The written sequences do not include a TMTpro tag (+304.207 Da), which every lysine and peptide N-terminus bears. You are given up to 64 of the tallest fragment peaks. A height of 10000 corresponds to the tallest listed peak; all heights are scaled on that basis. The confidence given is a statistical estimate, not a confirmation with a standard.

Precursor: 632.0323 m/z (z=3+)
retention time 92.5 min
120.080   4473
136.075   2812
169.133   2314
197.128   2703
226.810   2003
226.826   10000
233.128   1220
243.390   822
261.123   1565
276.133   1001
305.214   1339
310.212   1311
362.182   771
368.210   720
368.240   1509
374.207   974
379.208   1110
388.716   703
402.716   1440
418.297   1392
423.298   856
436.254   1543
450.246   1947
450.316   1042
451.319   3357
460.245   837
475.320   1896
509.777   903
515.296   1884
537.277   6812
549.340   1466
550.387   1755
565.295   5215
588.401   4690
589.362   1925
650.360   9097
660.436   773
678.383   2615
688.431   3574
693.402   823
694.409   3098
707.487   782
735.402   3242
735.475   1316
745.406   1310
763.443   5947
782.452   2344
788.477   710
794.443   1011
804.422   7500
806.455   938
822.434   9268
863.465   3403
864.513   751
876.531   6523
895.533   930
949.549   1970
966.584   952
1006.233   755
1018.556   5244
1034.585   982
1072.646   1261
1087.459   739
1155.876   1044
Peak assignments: 379.208 (y3 +FGR); 450.246 (y4 +A); 537.277 (y5 +S); 650.360 (y6 +I); 763.443 (y7 +L); 876.531 (y8 +I); 1072.646 (y10 +PV); 436.254 (b1 +M); 565.295 (b2 +E); 678.383 (b3 +L); 735.402 (b4 +G); 822.434 (b5 +S); 1018.556 (b7 +PV); 362.182 (y3-NH3); 804.422 (b5-H2O); 794.443 (a5); 169.133 (internal PV-CO); 197.128 (internal PV); 276.133 (internal AFG); 310.212 (internal PVI); 423.298 (internal PVIL); 120.080 (imm F); 305.214 (whole tag)
Sequence: MELGSPVILISAFGR
Confidence: 0.99
Modified residues: only the fixed ones
Elemental formula: C80[13C]7H145N19[15N]2O23S
Monoisotopic mass: 1893.0718 Da
Precursor error: +1.7 ppm
Explained intensity: 54%
Source protein: Uncharacterized protein (Bd1948, Q6MLQ9)
Taxon: Bdellovibrio bacteriovorus
Neutral mass: 1893.075 Da
Stretches of unproven order: P6-V7, F13-R15

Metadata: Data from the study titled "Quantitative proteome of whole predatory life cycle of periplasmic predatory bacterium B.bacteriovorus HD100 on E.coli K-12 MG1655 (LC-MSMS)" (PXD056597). Organism(s): Bdellovibrio bacteriovorus HD100. Proteins were digested with trypsin. Run on Orbitrap Fusion Lumos.